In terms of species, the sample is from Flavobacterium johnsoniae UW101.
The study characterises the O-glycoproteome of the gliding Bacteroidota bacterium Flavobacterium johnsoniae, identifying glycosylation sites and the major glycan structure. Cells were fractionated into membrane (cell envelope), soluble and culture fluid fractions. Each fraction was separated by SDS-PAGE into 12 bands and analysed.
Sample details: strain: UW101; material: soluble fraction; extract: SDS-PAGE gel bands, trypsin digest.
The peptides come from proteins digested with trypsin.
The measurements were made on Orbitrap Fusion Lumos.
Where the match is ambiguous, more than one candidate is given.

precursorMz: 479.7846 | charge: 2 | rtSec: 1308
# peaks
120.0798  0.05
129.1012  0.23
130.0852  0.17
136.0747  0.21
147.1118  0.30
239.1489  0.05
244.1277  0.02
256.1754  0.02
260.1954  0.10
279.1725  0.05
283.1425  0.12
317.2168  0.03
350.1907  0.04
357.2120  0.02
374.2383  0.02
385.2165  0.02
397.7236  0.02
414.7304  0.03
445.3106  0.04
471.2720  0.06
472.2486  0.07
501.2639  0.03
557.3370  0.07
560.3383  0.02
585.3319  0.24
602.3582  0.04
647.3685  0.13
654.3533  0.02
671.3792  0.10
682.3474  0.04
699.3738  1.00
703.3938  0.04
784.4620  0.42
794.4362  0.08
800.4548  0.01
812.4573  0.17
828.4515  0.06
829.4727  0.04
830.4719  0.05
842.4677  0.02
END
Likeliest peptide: VRESLNIK
Probability correct: 99%
PTMs: none | Monoisotopic mass: 957.5607 Da | Precursor mass error: -6.3 ppm | Intensity explained: 76% | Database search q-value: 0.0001 | From protein: PF03932 family protein CutC (cutC, A5FNC3) | Observed mass: 957.555 Da | Order not fixed by the main ion series: V1-R2
Marked peaks:
129.1012 → y1-H2O
130.0852 → y1-NH3
147.1118 → y1
239.1489 → b2-NH3
256.1754 → b2
260.1954 → y2
350.1907 → b6^2
357.2120 → y3-NH3
374.2383 → y3
385.2165 → b3
397.7236 → b7-H2O^2
471.2720 → precursor-NH3^2
472.2486 → b4
557.3370 → a5
585.3319 → b5
671.3792 → a6
682.3474 → b6-NH3
699.3738 → b6
703.3938 → y6
784.4620 → a7
812.4573 → b7
842.4677 → y7-NH3
Probably mixed in: YFSDKGIK (2+, m/z 479.25): y3 317.2168, y4 445.3106, y5 560.3383, y6 647.3685, y7 794.4362